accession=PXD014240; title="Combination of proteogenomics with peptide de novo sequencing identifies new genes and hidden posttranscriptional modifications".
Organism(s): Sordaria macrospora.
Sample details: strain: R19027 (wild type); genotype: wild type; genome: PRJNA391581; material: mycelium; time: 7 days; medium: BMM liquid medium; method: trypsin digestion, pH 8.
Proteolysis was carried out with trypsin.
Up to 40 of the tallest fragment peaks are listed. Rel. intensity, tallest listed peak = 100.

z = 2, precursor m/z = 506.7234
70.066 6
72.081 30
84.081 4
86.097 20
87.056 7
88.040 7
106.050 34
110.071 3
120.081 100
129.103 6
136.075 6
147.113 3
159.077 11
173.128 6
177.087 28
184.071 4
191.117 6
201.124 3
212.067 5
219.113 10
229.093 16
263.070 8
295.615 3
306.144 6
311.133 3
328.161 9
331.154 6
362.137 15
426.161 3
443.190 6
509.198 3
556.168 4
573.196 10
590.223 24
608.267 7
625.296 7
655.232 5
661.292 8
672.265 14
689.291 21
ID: NNVDM(+15.99)VFAS (0.99)
Formula: C42H65N11O16S | Backbone bonds with an ion: 7 of 8 | Source protein: Pyruvate kinase (SMACR_04927, A0A8S8ZME6) | Location: 218-226 | Protein's organism: Sordaria macrospora | Cleavage: one end was not made by the enzyme
Identified fragments: 72.081 -> imm(V) | 87.056 -> a1 | 88.040 -> y1-H2O | 106.050 -> y1 | 120.081 -> imm(F) | 159.077 -> y2-H2O | 177.087 -> y2 | 191.117 -> internal FA-CO | 212.067 -> b2-NH3 | 219.113 -> internal FA | 229.093 -> b2 | 263.070 -> internal DM(+15.99) | 306.144 -> y3-H2O | 311.133 -> b3-NH3 | 328.161 -> b3 | 362.137 -> internal VDM(+15.99) | 426.161 -> b4-NH3 | 443.190 -> b4 | 573.196 -> b5-NH3 | 590.223 -> b5 | 625.296 -> b6-CH4SO | 661.292 -> a6 | 672.265 -> b6-NH3 | 689.291 -> b6